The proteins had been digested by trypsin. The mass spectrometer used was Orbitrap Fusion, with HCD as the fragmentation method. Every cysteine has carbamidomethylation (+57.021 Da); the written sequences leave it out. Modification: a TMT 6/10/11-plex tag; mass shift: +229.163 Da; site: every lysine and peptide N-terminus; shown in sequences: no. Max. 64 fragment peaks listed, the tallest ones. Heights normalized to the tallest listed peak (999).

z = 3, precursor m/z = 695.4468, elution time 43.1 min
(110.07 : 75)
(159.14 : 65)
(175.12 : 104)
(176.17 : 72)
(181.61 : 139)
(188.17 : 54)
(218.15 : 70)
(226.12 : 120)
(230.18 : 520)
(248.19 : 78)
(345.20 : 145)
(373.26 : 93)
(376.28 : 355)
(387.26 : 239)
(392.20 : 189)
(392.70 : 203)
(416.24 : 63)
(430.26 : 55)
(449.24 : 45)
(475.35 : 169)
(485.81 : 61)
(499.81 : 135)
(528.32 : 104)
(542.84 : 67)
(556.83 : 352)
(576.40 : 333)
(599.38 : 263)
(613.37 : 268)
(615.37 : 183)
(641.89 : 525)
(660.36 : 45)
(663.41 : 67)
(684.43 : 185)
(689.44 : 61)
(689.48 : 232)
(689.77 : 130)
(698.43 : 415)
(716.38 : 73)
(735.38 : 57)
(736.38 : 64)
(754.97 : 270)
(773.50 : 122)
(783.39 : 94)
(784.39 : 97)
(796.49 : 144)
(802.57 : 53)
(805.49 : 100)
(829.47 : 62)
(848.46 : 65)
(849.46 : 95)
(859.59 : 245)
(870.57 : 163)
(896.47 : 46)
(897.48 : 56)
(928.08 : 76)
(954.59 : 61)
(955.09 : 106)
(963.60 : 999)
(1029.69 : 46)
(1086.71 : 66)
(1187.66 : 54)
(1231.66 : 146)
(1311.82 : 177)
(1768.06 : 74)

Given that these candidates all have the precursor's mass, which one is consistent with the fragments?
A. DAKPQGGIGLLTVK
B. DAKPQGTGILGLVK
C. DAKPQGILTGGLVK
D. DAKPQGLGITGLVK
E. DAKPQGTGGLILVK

Candidate A, DAKPQGGIGLLTVK. In terms of matched b and y ions, the counts are 22 for A, 13 for B, 13 for C, 15 for D and 13 for E.

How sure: confident, 99%
What each peak is: internal PQ at 226.12; b1+ at 345.20; y1+ at 376.28; b3++ at 387.26; b2+ at 416.24; y2+ at 475.35; b5++ at 499.81; b6++ at 528.32; b7++ at 556.83; y3+ at 576.40; y10-NH3++ at 599.38; b8++ at 613.37; b9++ at 641.89; parent-H2O+++ at 689.44; y4+ at 689.48; parent-NH3+++ at 689.77; b10++ at 698.43; b11++ at 754.97; b3+ at 773.50; b12-H2O++ at 796.49; y5+ at 802.57; b12++ at 805.49; y6+ at 859.59; y13++ at 870.57; y8+ at 1029.69; y9+ at 1086.71; y11+ at 1311.82